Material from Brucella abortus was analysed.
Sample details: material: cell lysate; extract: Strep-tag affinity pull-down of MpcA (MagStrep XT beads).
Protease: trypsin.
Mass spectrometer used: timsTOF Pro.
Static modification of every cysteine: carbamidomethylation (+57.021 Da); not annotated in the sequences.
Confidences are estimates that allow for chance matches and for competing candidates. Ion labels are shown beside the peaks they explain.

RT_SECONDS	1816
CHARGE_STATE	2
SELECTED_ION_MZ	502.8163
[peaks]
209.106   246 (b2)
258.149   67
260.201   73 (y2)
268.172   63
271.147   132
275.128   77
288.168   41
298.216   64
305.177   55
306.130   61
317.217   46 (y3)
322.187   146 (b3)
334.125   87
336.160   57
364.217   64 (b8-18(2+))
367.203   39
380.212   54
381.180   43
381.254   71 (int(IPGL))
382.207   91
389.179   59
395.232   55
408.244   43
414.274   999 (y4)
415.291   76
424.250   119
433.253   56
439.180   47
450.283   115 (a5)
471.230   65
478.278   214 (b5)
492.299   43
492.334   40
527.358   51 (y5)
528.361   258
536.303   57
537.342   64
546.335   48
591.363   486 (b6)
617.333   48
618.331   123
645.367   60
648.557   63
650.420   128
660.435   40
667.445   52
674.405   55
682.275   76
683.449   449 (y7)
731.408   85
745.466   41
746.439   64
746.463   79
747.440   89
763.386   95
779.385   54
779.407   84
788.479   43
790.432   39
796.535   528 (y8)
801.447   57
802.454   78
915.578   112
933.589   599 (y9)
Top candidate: AHLGVIPGLK - firm
Precursor error: +0.2 ppm
Backbone bonds with an ion: 7 of 9
Protein: Phosphate ABC transporter, phosphate-binding protein (BruAb1_2113, Q57AC5)
Protein positions: 292-301
Precursor neutral mass: 1003.618 Da